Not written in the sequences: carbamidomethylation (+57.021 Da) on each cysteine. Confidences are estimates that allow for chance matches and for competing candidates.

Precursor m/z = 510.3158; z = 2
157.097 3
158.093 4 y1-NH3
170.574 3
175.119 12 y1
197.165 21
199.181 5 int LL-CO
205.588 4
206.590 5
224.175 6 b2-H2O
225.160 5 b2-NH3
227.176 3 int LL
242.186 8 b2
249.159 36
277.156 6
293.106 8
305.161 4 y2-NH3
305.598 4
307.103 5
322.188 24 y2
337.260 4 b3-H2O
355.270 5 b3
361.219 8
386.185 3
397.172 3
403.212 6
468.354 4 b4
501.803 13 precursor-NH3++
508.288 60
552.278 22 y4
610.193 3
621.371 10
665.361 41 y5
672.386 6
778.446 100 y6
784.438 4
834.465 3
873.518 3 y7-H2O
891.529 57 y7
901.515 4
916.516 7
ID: KLLLTEFR
P(correct): 0.99
Other contenders: -
Modified residues: none
Monoisotopic mass: 1018.6175 Da
Backbone bonds with an ion: 6 of 7
Precursor neutral mass: 1018.617 Da
Stretches of unproven order: T5-E6

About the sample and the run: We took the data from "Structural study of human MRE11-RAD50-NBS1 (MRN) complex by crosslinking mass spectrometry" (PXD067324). Sample species: Homo sapiens. Recorded for this sample: material: purified recombinant MRN complex with ATM and DNA; strain: Expi293F (expression host); treatment: BS3 crosslinking with 80 bp dsDNA, ATP and ATM; extract: in-gel trypsin digest. The proteins had been digested by trypsin. MS/MS acquired on Orbitrap Exploris 480. Fragment peaks have been charge-reduced to 1+ wherever their charge could be determined.